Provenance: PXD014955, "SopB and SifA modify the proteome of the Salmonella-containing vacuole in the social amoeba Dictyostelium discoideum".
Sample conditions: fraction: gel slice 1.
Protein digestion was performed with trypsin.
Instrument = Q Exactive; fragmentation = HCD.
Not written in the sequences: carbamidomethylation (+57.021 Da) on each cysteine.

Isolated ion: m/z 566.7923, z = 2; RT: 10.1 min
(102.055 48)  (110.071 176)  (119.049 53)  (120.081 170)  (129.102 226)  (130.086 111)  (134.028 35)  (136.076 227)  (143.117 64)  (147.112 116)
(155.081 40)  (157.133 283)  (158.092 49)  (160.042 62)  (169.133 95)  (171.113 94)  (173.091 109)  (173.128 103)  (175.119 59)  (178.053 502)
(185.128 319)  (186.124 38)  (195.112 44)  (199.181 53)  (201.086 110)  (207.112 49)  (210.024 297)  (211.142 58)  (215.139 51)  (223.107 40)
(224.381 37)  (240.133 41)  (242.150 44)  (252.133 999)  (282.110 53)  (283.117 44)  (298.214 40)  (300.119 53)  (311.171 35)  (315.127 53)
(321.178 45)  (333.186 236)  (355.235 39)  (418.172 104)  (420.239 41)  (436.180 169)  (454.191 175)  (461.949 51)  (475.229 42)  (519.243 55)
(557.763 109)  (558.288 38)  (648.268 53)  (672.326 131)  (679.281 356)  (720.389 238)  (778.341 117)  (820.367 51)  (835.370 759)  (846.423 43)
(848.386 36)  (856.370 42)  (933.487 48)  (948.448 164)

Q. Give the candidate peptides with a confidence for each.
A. ALIGVCADGTR [99%]

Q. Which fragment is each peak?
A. 157.13 = a2 | 158.09 = y1-NH3 | 175.12 = y1 | 185.13 = b2 | 298.21 = b3 | 333.19 = y3 | 355.24 = b4 | 519.24 = y5 | 558.29 = p-NH3++ | 679.28 = y6 | 778.34 = y7 | 835.37 = y8 | 948.45 = y9